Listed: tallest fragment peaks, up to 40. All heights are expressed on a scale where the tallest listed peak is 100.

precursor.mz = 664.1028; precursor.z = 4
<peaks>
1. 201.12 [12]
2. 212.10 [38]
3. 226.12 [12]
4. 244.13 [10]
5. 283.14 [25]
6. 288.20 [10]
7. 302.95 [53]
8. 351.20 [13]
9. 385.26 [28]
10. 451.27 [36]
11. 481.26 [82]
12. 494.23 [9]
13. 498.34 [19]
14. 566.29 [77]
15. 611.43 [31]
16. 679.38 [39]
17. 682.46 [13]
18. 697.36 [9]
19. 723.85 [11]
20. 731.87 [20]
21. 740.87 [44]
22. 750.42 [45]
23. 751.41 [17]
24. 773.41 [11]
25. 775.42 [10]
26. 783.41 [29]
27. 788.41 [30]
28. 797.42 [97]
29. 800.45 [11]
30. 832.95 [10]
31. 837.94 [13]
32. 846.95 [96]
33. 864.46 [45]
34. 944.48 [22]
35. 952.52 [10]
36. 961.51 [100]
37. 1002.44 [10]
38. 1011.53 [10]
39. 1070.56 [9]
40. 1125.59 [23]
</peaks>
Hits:
1) DKYSKRFPELESLVPNALDYIR [99%]
Modified residues: none; Elemental formula: C121H189N31O36; Calculated monoisotopic mass: 2652.3912 Da; Error: -3.4 ppm; Share of listed intensity explained: 74%; Bonds covered: 12 of 21; From protein: U4/U6 small nuclear ribonucleoprotein Prp31 (PRPF31, Q8WWY3); Residues: 116-137; Residues the ladder does not order: D1-K2, Y3-S4, K5-E11, I21-R22
Peak labels: y(2) at 288.20 | y(3) at 451.27 | y(4) at 566.29 | y(5) at 679.38 | y(6) at 750.42 | y(7) at 864.46 | y(8) at 961.51 | y(8)^2 at 481.26 | b(2) at 244.13 | b(4) at 494.23 | b(11)^2 at 697.36 | b(12)^2 at 740.87 | b(13)^2 at 797.42 | b(14)^2 at 846.95 | b(16)^2 at 952.52 | y(8)-NH3 at 944.48 | b(2)-H2O at 226.12 | b(12)-H2O^2 at 731.87 | b(13)-H2O^2 at 788.41 | b(14)-H2O^2 at 837.94 | internal SL at 201.12 | internal PN at 212.10 | internal PNA at 283.14

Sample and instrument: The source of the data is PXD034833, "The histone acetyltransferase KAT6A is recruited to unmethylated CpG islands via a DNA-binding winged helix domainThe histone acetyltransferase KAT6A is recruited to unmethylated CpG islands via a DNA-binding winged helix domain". This one is from Homo sapiens. The sample: strain: HEK293; material: cells; extract: FLAG immunoprecipitation. Protein cleavage by trypsin. How were the spectra acquired? On Q Exactive HF, using HCD.